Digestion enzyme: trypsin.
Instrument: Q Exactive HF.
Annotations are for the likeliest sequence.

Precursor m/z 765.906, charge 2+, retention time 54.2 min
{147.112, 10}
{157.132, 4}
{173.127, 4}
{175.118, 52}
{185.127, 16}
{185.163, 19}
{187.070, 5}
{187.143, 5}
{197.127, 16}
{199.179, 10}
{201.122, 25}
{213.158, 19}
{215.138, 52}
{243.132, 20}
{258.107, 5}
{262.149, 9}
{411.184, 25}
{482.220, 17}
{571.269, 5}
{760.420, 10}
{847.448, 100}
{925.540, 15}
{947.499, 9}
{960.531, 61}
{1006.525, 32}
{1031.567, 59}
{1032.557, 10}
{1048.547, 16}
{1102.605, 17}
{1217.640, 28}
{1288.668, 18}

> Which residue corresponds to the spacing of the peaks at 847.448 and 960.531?
The spacing comes out at 113.083. That corresponds to leucine or isoleucine (L/I), residue mass 113.084.

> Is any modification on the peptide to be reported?
No, none.

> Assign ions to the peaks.
* 175.118 = y1 +R
* 760.420 = y6
* 847.448 = y7 +S
* 960.531 = y8 +I
* 1031.567 = y9 +A
* 1102.605 = y10 +A
* 1217.640 = y11 +D
* 1288.668 = y12 +A
* 243.132 = b2 +EL
* 571.269 = b6
* 411.184 = b4-H2O
* 482.220 = b5-H2O
* 215.138 = a2
* 157.132 = internal LA-CO
* 173.127 = internal IS-CO
* 185.127 = internal LA
* 187.070 = internal AD
* 201.122 = internal IS
* 258.107 = internal ADA

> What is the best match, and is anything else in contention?
ELADAAISTIEIER, 0.99